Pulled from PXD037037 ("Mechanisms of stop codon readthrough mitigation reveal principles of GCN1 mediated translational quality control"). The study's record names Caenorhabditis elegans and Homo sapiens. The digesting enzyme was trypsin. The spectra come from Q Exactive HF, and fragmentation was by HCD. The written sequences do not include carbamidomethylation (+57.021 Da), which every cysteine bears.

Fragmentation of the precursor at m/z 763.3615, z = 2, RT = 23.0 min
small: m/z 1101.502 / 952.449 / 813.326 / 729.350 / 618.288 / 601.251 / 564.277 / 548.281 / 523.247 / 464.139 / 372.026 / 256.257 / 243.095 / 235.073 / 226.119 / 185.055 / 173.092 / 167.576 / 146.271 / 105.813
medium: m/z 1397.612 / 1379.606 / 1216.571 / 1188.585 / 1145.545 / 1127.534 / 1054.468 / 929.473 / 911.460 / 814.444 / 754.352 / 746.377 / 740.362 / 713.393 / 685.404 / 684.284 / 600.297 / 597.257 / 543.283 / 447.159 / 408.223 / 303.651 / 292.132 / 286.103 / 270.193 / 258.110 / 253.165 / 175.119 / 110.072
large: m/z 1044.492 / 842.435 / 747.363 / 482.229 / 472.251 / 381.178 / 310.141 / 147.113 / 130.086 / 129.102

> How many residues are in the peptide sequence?
14 residues.

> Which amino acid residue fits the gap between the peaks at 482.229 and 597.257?
The separation is 115.028, consistent with aspartate (D) at residue mass 115.027.

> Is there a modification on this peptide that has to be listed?
Yep: dioxidation on M13.

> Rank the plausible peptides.
LRSDAGLESDTAM[Dioxidation]K
Reliability: 90%

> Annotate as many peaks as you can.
[(147.113, "y1"), (310.141, "y2"), (381.178, "y3"), (482.229, "y4"), (597.257, "y5"), (684.284, "y6"), (813.326, "y7"), (1054.468, "y10"), (270.193, "b2"), (472.251, "b4"), (543.283, "b5"), (713.393, "b7"), (842.435, "b8"), (929.473, "b9"), (1044.492, "b10"), (1145.545, "b11"), (1216.571, "b12"), (1379.606, "b13"), (129.102, "y1-H2O"), (130.086, "y1-NH3"), (292.132, "y2-H2O"), (253.165, "b2-NH3"), (911.460, "b9-H2O"), (1127.534, "b11-H2O"), (564.277, "b11-H2O 2+"), (814.444, "a8"), (1188.585, "a12"), (754.352, "parent-H2O 2+"), (173.092, "internal TA"), (235.073, "internal AM[Dioxidation]")]